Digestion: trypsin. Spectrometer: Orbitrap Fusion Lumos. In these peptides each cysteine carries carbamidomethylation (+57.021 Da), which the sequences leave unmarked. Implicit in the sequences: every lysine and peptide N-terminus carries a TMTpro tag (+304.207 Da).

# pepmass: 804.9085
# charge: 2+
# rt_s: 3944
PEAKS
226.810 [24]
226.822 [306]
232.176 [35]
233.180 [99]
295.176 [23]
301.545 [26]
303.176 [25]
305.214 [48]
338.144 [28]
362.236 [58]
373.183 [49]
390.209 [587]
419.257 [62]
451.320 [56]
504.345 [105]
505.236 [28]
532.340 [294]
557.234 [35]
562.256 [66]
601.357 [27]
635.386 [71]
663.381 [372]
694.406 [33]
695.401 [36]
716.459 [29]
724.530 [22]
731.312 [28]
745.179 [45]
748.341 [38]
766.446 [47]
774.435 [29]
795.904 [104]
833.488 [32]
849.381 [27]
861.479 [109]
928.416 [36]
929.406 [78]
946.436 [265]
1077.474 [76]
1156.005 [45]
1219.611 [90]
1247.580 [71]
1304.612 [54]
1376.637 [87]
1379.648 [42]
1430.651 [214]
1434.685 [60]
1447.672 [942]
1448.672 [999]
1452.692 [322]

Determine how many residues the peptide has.
12 amino acid residues.

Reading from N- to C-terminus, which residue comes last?
R (arginine).

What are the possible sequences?
#1 GGLMPTWGDSQR [99%]

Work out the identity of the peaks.
y2	303.176
cleaved tag	305.214
b1	362.236
y3-NH3	373.183
y3	390.209
b2	419.257
a3	504.345
y4	505.236
b3	532.340
int PTWGD	557.234
y5	562.256
a4	635.386
b4	663.381
y6-NH3	731.312
y6	748.341
prec-H2O^2	795.904
a6	833.488
y7	849.381
b6	861.479
y8-H2O	928.416
y8-NH3	929.406
y8	946.436
y9	1077.474
b9	1219.611
y11	1247.580
b11	1434.685

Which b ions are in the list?
b1, b2, b3, b4, b6, b9 and b11.